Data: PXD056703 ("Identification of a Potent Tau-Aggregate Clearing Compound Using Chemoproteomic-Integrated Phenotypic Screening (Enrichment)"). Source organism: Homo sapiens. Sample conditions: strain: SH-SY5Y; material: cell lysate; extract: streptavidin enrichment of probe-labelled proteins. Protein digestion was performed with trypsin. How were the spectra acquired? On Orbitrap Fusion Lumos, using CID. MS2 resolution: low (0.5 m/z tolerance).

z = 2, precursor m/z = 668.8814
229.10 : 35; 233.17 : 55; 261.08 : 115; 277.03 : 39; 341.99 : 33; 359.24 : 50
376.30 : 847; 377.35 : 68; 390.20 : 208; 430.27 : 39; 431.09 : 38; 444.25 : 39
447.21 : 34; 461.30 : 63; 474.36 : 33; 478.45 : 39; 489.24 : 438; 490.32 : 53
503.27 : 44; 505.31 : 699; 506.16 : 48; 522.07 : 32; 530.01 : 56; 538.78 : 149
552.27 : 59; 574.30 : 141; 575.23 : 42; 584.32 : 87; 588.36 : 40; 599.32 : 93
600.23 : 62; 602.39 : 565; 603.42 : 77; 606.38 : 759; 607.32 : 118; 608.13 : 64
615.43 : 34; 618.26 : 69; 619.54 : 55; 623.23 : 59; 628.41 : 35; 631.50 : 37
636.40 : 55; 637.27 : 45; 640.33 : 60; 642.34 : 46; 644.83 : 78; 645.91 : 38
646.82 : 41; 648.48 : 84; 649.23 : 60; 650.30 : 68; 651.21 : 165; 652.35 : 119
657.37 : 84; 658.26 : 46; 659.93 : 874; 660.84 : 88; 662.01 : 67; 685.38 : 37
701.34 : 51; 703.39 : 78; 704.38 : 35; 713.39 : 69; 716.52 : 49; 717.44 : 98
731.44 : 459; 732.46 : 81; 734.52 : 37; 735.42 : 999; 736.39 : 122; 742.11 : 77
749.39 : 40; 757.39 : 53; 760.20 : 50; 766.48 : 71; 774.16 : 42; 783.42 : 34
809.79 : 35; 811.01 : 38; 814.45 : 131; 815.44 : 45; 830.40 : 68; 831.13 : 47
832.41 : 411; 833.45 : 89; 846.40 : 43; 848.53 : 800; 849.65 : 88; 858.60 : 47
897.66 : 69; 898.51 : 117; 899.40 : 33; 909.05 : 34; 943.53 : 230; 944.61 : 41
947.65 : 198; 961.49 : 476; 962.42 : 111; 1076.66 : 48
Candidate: LFEVIETEK[+229.1629]
Confidence in the match: high, 99%
Lower-ranked matches: none found
Chemical formula: C59[13C]4H102N11[15N]O19
Cleavages seen: 7 of 8
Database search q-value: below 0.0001
Order not fixed by the main ion series: L1-F2
Assignments: [(376.30, "y1"), (505.31, "y2"), (606.38, "y3"), (735.42, "y4"), (848.53, "y5"), (947.65, "y6"), (1076.66, "y7"), (538.78, "y7++"), (261.08, "b2"), (390.20, "b3"), (489.24, "b4"), (602.39, "b5"), (731.44, "b6"), (832.41, "b7"), (961.49, "b8"), (588.36, "y3-H2O"), (717.44, "y4-H2O"), (584.32, "b5-H2O"), (713.39, "b6-H2O"), (814.45, "b7-H2O"), (943.53, "b8-H2O"), (233.17, "a2"), (461.30, "a4"), (659.93, "precursor-H2O++"), (377.35, "y1 isotope"), (490.32, "b4 isotope"), (506.16, "y2 isotope"), (603.42, "b5 isotope"), (607.32, "y3 isotope"), (732.46, "b6 isotope"), (736.39, "y4 isotope"), (815.44, "b7-H2O isotope"), (833.45, "b7 isotope"), (849.65, "y5 isotope"), (944.61, "b8-H2O isotope"), (962.42, "b8 isotope")]